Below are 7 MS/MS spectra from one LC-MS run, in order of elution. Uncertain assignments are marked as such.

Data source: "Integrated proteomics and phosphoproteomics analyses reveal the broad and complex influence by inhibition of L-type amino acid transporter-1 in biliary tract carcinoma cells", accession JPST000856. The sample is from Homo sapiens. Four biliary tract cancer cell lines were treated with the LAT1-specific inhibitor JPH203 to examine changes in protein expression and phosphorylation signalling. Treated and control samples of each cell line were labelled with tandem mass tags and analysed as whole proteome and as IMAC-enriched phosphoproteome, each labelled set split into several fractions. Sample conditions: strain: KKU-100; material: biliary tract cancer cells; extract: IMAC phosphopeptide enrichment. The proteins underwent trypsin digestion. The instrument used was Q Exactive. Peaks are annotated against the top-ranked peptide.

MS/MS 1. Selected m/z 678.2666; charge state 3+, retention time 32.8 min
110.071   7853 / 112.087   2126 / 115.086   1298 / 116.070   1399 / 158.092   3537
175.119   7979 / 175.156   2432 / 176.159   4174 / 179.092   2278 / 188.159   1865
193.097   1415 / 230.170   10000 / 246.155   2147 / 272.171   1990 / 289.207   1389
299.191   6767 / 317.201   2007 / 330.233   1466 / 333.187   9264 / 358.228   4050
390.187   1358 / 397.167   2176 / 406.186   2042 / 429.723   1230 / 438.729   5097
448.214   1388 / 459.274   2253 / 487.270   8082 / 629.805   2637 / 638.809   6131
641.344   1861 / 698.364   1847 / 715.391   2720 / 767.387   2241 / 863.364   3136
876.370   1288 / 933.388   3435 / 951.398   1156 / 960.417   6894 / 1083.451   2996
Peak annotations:
y1 +R 175.119
y3 +TG 333.187
y4 +D 448.214
b1 +(+229.16)-Q 358.228
b2 +E 487.270
b4 +PG 641.344
b5 +G 698.364
y1-NH3 158.092
y8-H3PO4 876.370
y9-H3PO4 933.388
b6-H3PO4 767.387
a1 330.233
a2 459.274
imm H 110.071
imm R-NH3 112.087
whole tag 230.170
Candidate: (+229.16)-QEPGGS(+79.97)HGSET(+79.97)EDTGR - 60%; (+229.16)-QEPGGS(+79.97)HGS(+79.97)ETEDTGR - 40%
Precursor neutral mass: 2031.778 Da

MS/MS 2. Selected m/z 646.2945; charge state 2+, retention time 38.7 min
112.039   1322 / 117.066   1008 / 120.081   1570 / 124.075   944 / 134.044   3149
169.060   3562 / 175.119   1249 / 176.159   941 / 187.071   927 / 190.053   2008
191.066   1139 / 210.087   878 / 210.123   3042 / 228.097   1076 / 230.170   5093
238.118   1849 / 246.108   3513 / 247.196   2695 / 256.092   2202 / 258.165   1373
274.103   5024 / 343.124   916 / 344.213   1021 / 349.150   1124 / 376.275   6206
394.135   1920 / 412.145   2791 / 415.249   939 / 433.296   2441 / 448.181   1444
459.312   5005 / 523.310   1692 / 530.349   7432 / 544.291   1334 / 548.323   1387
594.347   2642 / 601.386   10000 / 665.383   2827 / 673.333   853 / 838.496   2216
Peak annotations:
y1 +K(+229.16) 376.275
y2 +M(+15.99) 523.310
y3 +A 594.347
y4 +A 665.383
b2 +(+42.01)-SG 187.071
b3 +S 274.103
y2-CH4SO 459.312
y3-CH4SO 530.349
y4-CH4SO 601.386
b2-H2O 169.060
b3-H2O 256.092
b4-H2O 343.124
a3 246.108
whole tag 230.170
Candidate: (+42.01)-SGSSS(+79.97)VAAM(+15.99)K(+229.16) - 65%; (+42.01)-SGSS(+79.97)SVAAM(+15.99)K(+229.16) - 30%
Precursor neutral mass: 1290.574 Da

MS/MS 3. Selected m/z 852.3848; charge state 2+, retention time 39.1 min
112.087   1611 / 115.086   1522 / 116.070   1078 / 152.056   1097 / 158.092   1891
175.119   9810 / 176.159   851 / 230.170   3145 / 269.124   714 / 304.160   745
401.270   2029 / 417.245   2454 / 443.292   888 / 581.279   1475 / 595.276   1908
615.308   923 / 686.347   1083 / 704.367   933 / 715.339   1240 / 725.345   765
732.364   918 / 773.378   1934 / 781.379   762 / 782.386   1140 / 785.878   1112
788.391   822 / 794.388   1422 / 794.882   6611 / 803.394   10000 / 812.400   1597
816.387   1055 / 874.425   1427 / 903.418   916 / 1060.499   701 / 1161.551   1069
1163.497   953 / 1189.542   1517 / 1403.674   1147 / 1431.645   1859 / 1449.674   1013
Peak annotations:
y1 +R 175.119
y2 +E 304.160
y3 +L 417.245
b2 +(+229.16)-GR 443.292
b4 +C(+57.02)E 732.364
y1-NH3 158.092
y5-H3PO4 615.308
y6-H3PO4 686.347
y7-H3PO4 773.378
y8-H3PO4 874.425
y10-H3PO4 1163.497
b4-NH3 715.339
b5-NH3 816.387
b6-NH3 903.418
b8-H3PO4 1060.499
b9-H3PO4 1189.542
b9-H3PO4++ 595.276
a4 704.367
prec-H3PO4++ 803.394
imm R-NH3 112.087
whole tag 230.170
Candidate: (+229.16)-GRC(+57.02)ETSAS(+79.97)ELER - 95%
Error: +0.1 ppm | Precursor neutral mass: 1702.755 Da

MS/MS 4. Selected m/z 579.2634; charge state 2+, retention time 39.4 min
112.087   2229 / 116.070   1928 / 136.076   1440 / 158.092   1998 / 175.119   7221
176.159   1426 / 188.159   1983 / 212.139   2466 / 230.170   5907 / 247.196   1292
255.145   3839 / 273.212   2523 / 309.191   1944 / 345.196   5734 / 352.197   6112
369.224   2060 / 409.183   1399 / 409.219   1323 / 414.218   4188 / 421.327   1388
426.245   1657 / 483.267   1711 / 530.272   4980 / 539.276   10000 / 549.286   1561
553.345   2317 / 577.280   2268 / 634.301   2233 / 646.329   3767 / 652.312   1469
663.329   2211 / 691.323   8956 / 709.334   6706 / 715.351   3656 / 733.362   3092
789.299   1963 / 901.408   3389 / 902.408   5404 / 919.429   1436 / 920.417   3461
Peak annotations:
y1 +R 175.119
y3 +PP 369.224
y4 +G 426.245
y5 +G 483.267
y6 +Y 646.329
b1 +(+229.16)-D 345.196
b5 789.299
y1-NH3 158.092
y2-NH3 255.145
y3-NH3 352.197
y4-NH3 409.219
y7-H3PO4 715.351
b2-H3PO4 414.218
b3-H3PO4 577.280
b4-H3PO4 634.301
b5-H3PO4 691.323
prec-H3PO4++ 530.272
imm R-NH3 112.087
imm Y 136.076
whole tag 230.170
Candidate: (+229.16)-DS(+79.97)YGGPPR - 99%
Error: +0.5 ppm | Precursor neutral mass: 1156.512 Da

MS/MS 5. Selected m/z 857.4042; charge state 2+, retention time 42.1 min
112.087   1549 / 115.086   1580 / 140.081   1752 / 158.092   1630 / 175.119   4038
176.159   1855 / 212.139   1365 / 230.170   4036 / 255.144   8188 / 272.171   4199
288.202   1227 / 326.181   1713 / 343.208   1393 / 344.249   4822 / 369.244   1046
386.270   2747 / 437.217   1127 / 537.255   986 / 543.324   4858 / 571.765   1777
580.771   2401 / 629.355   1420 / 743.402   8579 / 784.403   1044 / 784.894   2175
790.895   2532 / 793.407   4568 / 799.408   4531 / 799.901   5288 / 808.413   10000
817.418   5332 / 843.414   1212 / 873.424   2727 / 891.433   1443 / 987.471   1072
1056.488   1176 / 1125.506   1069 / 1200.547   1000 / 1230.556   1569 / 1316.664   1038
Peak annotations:
y1 +R 175.119
y2 +P 272.171
y3 +A 343.208
y5 +SL 543.324
y7 +AE 743.402
y9 +ED 987.471
b1 +(+229.16)-R 386.270
y1-NH3 158.092
y2-NH3 255.144
y3-NH3 326.181
y10-H3PO4 1056.488
y12-H3PO4 1230.556
b4-H3PO4 629.355
b6-H3PO4 873.424
b6-H3PO4++ 437.217
b8-H3PO4++ 537.255
b9-H3PO4++ 580.771
prec-H3PO4++ 808.413
imm R-NH3 112.087
whole tag 230.170
Candidate: (+229.16)-RSSS(+79.97)EDAESLAPR - 90%
Error: +0.3 ppm | Precursor neutral mass: 1712.794 Da

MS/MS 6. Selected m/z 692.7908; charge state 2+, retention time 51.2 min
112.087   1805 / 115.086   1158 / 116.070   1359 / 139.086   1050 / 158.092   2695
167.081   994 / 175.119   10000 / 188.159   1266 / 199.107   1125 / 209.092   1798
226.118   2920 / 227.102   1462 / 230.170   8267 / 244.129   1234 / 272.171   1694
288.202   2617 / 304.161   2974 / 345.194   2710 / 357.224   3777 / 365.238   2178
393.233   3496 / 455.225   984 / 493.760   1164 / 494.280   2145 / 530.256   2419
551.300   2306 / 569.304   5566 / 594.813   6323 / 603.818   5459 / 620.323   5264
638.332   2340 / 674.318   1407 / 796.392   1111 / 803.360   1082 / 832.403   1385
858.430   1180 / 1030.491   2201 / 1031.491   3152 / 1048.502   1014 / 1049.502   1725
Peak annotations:
y1 +R 175.119
y2 +L 288.202
b1 +(+229.16)-Y 393.233
b2 +T 494.280
b3 +G 551.300
y1-NH3 158.092
y3-H3PO4 357.224
y5-H3PO4 569.304
b4-H3PO4 620.323
b6-H3PO4 832.403
a1 365.238
imm R-NH3 112.087
whole tag 230.170
Candidate: (+229.16)-YTGS(+79.97)PDS(+79.97)LR - 99%
Error: -0.4 ppm | Precursor neutral mass: 1383.567 Da

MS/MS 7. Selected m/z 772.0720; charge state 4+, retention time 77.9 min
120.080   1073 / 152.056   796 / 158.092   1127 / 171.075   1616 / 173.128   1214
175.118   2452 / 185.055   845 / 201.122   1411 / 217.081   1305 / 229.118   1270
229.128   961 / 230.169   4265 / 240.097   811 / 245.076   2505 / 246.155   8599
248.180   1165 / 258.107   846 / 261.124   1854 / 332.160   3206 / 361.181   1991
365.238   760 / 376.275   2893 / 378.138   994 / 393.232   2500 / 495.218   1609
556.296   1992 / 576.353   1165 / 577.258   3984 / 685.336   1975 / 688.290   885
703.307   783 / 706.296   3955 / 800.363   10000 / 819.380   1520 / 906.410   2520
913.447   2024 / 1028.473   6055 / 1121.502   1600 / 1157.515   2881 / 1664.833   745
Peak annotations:
y1 +R 175.118
y2 +A 246.155
y3 +D 361.181
y5 +SE 577.258
y6 +E 706.296
y7 +L 819.380
y8 +S 906.410
y10 +SQ 1121.502
b1 +(+229.16)-Y 393.232
b2 +Y 556.296
b3 +E 685.336
b4 +D 800.363
b5 +L 913.447
b6 +D 1028.473
b7 +E 1157.515
y1-NH3 158.092
y2-NH3 229.128
y6-H2O 688.290
a1 365.238
SL-CO internal 173.128
SL internal 201.122
ES internal 217.081
DL internal 229.118
ED internal 245.076
whole tag 230.169
Candidate: (+229.16)-YYEDLDEVS(+79.97)STSS(+79.97)VSQSLESEDAR - 10%; (+229.16)-YYEDLDEVSS(+79.97)TSS(+79.97)VSQSLESEDAR - 10%; (+229.16)-YYEDLDEVS(+79.97)S(+79.97)TSSVSQSLESEDAR - 10%; (+229.16)-YYEDLDEVS(+79.97)STS(+79.97)SVSQSLESEDAR - 10%
Precursor neutral mass: 3084.259 Da